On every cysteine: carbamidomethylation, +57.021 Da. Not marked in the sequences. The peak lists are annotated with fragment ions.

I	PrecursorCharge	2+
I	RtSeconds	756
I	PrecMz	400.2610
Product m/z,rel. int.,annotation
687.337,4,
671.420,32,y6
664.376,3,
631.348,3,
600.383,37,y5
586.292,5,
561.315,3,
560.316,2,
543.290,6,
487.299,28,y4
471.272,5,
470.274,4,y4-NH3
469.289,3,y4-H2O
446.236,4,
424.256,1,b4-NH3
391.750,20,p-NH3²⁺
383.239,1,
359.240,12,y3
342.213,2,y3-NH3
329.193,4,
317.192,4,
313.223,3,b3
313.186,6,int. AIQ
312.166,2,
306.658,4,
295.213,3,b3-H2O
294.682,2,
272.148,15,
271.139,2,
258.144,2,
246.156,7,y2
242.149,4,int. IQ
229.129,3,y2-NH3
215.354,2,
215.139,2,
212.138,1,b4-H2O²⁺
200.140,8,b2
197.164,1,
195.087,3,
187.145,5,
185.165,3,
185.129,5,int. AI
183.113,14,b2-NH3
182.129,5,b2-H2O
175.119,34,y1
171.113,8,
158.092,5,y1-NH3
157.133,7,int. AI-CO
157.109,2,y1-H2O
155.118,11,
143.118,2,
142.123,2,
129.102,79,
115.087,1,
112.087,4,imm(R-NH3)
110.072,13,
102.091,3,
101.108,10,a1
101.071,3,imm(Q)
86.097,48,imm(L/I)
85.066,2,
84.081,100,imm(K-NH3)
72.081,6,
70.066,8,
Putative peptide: KAIQIAR, secure, 99%
Mods: none | Molecular formula: C35H66N12O9 | Theoretical neutral mass: 798.5076 Da | Bond coverage: 6 of 6 | Organism: Frankia alni | Measured neutral mass: 798.507 Da | Order not shown by the fragments: none

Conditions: The specimen is from Frankia alni ACN14a. Conditions of this sample: strain: ACN14a. The peptides come from proteins digested with trypsin. The instrument was Q Exactive.